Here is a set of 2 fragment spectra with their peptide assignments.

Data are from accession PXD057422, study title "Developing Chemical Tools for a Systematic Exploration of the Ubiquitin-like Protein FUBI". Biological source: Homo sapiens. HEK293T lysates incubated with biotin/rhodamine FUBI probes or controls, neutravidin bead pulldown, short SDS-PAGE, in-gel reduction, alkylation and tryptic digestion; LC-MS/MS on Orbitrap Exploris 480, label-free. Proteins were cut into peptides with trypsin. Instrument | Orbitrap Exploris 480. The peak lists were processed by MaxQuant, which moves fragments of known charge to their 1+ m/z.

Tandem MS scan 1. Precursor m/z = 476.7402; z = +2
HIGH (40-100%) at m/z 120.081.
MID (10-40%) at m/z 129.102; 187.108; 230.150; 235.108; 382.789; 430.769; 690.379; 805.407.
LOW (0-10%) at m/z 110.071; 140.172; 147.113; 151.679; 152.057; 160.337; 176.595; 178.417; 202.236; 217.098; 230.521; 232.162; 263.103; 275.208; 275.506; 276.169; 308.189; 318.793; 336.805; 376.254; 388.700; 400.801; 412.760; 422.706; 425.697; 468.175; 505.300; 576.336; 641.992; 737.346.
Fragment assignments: 147.11: y1 +K, 275.21: y2 +K, 376.25: y3 +T, 505.30: y4 +E, 576.34: y5 +A, 690.38: y6 +N, 805.41: y7 +D, 263.10: b2 +FD, 129.10: y1-H2O, 235.11: a2, 230.15: internal-TK, 120.08: imm. F
Best candidate: FDNAETKK
Confidence: 99%
Could also be: none

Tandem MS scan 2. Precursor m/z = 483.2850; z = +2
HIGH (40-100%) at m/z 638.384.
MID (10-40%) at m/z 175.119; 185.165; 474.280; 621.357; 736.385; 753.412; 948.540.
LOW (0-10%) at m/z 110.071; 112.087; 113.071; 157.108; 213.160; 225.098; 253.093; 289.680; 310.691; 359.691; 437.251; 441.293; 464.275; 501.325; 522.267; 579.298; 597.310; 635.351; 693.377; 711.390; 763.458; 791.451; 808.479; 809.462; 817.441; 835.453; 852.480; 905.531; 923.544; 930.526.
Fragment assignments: 175.12: y1 +R, 501.33: y4 +GIR, 638.38: y5 +H, 753.41: y6 +D, 852.48: y7 +V, 213.16: b2 +LV, 522.27: b5 +DHG, 635.35: b6 +I, 791.45: b7 +R, 157.11: y1-H2O, 621.36: y5-NH3, 736.39: y6-NH3, 835.45: y7-NH3, 185.17: a2, 763.46: a7, 474.28: prec-H2O²⁺, 225.10: internal-DH-CO, 253.09: internal-DH, 464.28: internal-HGIR, 110.07: imm. H, 112.09: imm. R-NH3
Best candidate: LVDHGIRR
Confidence: 99%
Could also be: none